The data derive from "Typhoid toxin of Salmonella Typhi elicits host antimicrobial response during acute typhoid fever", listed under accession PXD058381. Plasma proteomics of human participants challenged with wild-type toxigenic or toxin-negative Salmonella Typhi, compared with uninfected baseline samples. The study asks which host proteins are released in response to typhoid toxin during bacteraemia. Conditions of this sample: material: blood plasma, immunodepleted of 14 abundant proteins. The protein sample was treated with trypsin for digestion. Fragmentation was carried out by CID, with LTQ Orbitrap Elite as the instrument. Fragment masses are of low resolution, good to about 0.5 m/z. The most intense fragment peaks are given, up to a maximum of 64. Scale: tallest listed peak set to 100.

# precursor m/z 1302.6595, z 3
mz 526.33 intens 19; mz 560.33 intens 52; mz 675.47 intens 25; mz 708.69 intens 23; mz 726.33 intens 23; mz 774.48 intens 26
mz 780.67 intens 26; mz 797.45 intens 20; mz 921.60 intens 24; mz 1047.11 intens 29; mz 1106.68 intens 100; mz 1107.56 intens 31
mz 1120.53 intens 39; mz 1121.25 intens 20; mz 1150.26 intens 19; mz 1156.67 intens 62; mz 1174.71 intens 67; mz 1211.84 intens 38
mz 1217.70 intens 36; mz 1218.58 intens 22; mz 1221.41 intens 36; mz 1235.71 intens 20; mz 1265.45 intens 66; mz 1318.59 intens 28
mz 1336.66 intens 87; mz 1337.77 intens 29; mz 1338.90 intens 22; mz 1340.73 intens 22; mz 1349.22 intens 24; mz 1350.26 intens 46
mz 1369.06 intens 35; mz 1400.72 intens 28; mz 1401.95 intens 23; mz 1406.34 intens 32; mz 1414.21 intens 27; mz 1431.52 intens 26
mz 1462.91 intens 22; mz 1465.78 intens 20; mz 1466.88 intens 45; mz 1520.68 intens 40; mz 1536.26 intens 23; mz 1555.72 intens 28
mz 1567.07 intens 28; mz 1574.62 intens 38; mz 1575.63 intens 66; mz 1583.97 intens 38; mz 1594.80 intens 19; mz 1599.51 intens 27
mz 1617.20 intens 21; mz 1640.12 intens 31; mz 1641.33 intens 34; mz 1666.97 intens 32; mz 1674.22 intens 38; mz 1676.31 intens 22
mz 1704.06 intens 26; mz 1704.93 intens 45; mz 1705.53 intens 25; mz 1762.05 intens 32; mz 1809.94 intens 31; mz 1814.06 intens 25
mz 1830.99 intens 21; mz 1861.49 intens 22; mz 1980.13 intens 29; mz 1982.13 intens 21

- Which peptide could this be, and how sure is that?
  NAAENGAIQNLIKEEAFLGITDEKTEGQFVDLTGNR [0.99]

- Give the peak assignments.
  - 560.33: y5
- 675.47: y6
- 774.48: y7
- 797.45: y14^2+
- 921.60: y8
- 1047.11: y19^2+
- 1106.68: y10
- 1107.56: y10 13C
- 1120.53: y20^2+
- 1174.71: y32^3+
- 1217.70: y33^3+ or y11-H2O
- 1235.71: y11
- 1336.66: y12
- 1349.22: y24^2+
- 1400.72: b26^2+
- 1466.88: b14
- 1567.07: b29^2+
- 1640.12: y29^2+
- 1666.97: b16
- 1674.22: b31^2+
- 1704.06: y31^2+
- 1809.94: y16
- 1814.06: b17
- 1980.13: y18

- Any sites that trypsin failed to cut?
  After K13 and K24; 2 in total.

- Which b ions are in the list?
  b14, b16, b17, b26, b29 and b31.

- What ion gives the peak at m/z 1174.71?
  m/z: 1174.71 | Ion: y32^3+ | Description: the last 32 residues (NGAIQNLIKEEAFLGITDEKTEGQFVDLTGNR), charge 3+

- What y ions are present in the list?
  y5, y6, y7, y8, y10, y11, y12, y14, y16, y18, y19, y20, y24, y29, y31 and y32.